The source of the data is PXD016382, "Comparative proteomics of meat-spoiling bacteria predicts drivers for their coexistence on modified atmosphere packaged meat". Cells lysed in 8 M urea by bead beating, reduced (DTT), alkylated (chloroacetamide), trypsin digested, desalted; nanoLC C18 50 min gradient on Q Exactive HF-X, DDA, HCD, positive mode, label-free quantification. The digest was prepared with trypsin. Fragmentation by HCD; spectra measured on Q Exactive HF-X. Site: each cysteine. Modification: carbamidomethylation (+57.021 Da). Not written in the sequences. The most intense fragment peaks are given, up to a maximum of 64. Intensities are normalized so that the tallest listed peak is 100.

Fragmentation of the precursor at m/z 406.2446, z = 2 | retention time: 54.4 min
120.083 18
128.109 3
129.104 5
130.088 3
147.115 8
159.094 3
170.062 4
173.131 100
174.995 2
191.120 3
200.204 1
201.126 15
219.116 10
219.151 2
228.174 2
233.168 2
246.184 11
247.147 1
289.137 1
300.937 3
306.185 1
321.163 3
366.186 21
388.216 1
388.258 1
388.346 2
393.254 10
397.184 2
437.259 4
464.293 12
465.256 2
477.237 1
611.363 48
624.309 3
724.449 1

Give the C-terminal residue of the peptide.
Lysine, i.e. K.

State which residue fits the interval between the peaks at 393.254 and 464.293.
It works out to 71.039, which fits alanine (A) (residue mass 71.037).

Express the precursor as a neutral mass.
Multiplying (m/z − 1.00728) by 2 gives a neutral mass of 810.475 Da.

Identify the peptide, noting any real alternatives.
SLFAFVK [0.99]

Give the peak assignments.
y1 at 147.12, y2 at 246.18, y3 at 393.25, y4 at 464.29, y5 at 611.36, y5++ at 306.19, y6 at 724.45, b2 at 201.13, y1-H2O at 129.10, y1-NH3 at 130.09, y2-H2O at 228.17, a2 at 173.13, internal FA-CO at 191.12, internal FA at 219.12, internal FV-CO at 219.15, internal FV at 247.15, internal FAF at 366.19, internal FAFV at 465.26, immonium F at 120.08

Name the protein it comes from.
Uncharacterized protein (RAK27_10650, A0AAW9K620, Carnobacterium maltaromaticum), residues 64 to 70.

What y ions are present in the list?
y1, y2, y3, y4, y5 and y6.